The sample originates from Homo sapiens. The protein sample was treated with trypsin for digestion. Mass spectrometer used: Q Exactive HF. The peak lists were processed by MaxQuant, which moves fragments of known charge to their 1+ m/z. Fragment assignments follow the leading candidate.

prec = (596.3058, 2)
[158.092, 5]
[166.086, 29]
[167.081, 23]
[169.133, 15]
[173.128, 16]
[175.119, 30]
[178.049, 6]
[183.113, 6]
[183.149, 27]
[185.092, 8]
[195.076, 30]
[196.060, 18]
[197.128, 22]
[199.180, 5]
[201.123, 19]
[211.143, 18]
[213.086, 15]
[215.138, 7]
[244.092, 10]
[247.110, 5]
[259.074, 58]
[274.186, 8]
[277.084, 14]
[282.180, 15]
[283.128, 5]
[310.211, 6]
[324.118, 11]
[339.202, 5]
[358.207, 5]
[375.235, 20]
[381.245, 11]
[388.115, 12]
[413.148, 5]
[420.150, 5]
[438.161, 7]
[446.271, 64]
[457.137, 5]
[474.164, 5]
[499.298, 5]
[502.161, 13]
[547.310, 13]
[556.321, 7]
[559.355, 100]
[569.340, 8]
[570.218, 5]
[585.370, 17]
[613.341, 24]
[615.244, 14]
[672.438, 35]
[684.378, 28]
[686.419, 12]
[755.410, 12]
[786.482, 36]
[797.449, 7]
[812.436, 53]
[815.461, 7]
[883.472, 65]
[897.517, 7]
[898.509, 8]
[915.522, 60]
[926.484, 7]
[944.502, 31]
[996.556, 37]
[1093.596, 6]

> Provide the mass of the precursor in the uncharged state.
Result 1190.597 Da; calc: (m/z − 1.00728) × 2.

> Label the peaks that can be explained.
158.092 y1-NH3
173.128 int. TV-CO
175.119 y1
183.113 int. TV-H2O
201.123 int. TV
213.086 b2-CH4SO
244.092 int. EN
259.074 b2-H2O
274.186 y2
277.084 b2
358.207 y3-NH3
375.235 y3
388.115 b3-H2O
446.271 y4
502.161 b4-H2O
559.355 y5
615.244 b5-H2O
672.438 y6
786.482 y7
897.517 y8-H2O
915.522 y8

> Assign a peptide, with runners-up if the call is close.
EM[+15.9949]ENIIATVR - 99%

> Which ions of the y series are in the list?
y1, y2, y3, y4, y5, y6, y7 and y8.

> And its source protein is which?
Activating signal cointegrator 1 complex subunit 3 (ASCC3, Q8N3C0), residues 1595 to 1604.